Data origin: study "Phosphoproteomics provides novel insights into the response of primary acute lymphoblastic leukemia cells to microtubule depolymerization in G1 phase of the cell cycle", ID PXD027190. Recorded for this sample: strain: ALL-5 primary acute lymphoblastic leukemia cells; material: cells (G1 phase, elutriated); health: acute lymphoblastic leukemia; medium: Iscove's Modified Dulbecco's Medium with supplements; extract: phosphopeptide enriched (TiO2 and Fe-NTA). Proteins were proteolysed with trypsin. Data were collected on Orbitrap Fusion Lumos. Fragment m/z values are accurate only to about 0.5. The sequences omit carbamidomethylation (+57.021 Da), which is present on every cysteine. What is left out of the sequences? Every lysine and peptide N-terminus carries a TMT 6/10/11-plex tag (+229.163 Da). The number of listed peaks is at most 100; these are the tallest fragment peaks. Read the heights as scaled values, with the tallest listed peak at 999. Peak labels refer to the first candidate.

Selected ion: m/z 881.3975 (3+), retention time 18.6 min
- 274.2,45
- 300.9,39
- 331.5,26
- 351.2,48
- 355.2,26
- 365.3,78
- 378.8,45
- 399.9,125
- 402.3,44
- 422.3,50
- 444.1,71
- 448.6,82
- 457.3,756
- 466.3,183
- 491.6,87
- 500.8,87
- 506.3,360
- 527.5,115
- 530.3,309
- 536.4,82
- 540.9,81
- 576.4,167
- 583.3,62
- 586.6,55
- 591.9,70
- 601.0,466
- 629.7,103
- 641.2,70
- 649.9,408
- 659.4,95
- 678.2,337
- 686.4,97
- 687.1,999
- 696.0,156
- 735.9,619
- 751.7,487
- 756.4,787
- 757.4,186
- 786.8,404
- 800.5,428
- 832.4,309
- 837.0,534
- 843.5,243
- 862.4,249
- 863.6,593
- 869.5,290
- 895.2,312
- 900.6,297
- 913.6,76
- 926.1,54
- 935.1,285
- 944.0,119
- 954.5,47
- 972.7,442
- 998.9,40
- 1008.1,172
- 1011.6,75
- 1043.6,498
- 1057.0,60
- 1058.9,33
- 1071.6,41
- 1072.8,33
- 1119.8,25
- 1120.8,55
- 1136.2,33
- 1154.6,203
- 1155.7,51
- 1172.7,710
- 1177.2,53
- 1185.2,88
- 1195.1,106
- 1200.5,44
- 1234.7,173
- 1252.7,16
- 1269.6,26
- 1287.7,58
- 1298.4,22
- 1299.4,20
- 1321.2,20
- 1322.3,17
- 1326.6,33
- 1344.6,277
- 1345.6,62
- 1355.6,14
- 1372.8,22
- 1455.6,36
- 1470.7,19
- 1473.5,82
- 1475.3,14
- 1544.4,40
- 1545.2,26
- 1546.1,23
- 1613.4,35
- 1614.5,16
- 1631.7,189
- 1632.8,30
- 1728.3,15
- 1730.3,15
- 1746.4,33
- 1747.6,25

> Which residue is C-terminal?
Arginine, R.

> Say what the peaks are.
687.1 = b11-98(2+), 756.4 = y6, 457.3 = b6-98(2+), 1172.7 = y10, 735.9 = b11(2+), 1043.6 = y9, 751.7 = b12-98(2+), 601.0 = b9-98(2+), 972.7 = y8, 800.5 = b12(2+), 649.9 = b9(2+), 786.8 = b13-98(2+), 506.3 = b6(2+), 678.2 = b10(2+), 895.2 = b15-98(2+), 530.3 = y4, 900.6 = b14(2+), 935.1 = b15-18(2+), 1344.6 = y12, 843.5 = y7, 1154.6 = y10-18, 1631.7 = y15, 757.4 = y6 isotope, 1234.7 = b20(2+), 1008.1 = b17-98(2+), 399.9 = b5-98(2+), 944.0 = b15(2+), 659.4 = y5, 1185.2 = b19(2+), 500.8 = b7-98(2+), 448.6 = b5(2+), 1473.5 = y13, 536.4 = b8-98(2+), 540.9 = b7-18(2+), 365.3 = b4(2+), 913.6 = b6-98, 1011.6 = b6, 1345.6 = y12 isotope, 583.3 = b3-17, 1057.0 = b17(2+), 1287.7 = y11, 1155.7 = y10-18 isotope, 422.3 = y7(2+), 954.5 = y8-18, 378.8 = y6(2+), 274.2 = y2, 402.3 = y3, 1071.6 = b8-98, 300.9 = b3(2+), 1136.2 = b19-98(2+), 1326.6 = y12-18, 1072.8 = b8-98 isotope, 1632.8 = y15 isotope, 1269.6 = y11-18, 1372.8 = b11-98, 1470.7 = b11, 1355.6 = b10

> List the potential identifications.
1) TLRES(+79.97)DSAEGDEAESPEQQVR (very high)

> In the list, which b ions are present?
b3, b4, b5, b6, b9, b10, b11, b12, b14, b15, b17, b19 and b20.

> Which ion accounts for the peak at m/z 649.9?
m/z 649.9, ion b9(2+), the first 9 residues (TLRESDSAE), charge 2+.